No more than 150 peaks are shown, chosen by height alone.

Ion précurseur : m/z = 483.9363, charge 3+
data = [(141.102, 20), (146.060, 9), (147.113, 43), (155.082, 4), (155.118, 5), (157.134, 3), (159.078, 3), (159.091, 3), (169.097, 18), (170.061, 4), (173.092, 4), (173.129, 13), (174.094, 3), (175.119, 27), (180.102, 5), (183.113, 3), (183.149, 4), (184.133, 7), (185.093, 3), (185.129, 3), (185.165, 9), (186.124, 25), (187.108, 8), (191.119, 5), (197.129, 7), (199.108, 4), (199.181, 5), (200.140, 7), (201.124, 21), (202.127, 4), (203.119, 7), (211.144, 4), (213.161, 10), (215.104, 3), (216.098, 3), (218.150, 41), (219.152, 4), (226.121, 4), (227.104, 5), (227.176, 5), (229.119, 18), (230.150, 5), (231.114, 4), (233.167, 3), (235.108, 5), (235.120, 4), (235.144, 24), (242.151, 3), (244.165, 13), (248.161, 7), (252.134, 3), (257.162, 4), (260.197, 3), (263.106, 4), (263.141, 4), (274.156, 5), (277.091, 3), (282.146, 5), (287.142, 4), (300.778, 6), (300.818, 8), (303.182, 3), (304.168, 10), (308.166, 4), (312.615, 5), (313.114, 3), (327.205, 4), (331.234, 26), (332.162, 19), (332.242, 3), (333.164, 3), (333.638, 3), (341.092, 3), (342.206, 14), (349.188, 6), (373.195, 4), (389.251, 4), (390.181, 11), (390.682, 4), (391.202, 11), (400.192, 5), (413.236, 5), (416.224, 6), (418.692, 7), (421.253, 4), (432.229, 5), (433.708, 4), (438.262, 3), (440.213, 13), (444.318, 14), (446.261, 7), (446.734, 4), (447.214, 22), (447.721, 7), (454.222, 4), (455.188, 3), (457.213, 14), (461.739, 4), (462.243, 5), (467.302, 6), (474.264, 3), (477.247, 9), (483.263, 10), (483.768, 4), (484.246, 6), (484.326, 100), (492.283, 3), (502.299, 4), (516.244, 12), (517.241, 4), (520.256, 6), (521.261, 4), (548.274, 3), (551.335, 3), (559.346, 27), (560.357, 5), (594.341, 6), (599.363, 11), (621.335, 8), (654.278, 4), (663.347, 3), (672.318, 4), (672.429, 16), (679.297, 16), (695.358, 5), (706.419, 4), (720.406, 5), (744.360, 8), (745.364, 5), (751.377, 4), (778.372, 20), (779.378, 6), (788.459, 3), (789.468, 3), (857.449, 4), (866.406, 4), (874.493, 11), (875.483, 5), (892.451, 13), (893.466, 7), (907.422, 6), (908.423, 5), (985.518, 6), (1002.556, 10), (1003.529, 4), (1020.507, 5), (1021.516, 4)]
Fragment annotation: y1 at 147.113; y2 at 218.150; y5 at 559.346; y3 at 331.234; a2 at 235.144; y2-17 at 201.124; b6 at 778.372; y6 at 672.429; y4 at 444.318; internal-LDI at 342.206; internal-K(cam)QSD at 516.244; y8 at 874.493; y9 at 1002.556; internal-YK(cam)Q at 477.247; y2-18 at 200.140; y10^2 at 594.341; b6 M+1 at 779.378; y9-17 at 985.518; y2-17 M+1 at 202.127; y2 M+1 at 219.152; b2 at 263.141; b5 at 663.347
Candidates, best first: {"VYK(cam)QSDLDILAK": "70%", "(cam)-VYKQSDLDILAK": "20%"}
The peaks do not settle the modification site.

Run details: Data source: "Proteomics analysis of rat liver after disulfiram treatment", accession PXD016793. This sample is of Rattus norvegicus origin. Recorded for this sample: strain: Sprague-Dawley; material: liver; treatment: none (standard diet alone); dose: 0 mg/kg body weight; medium: standard diet; time: 12 weeks. The peptides result from digestion with trypsin. The spectra come from Q Exactive, and fragmentation was by HCD.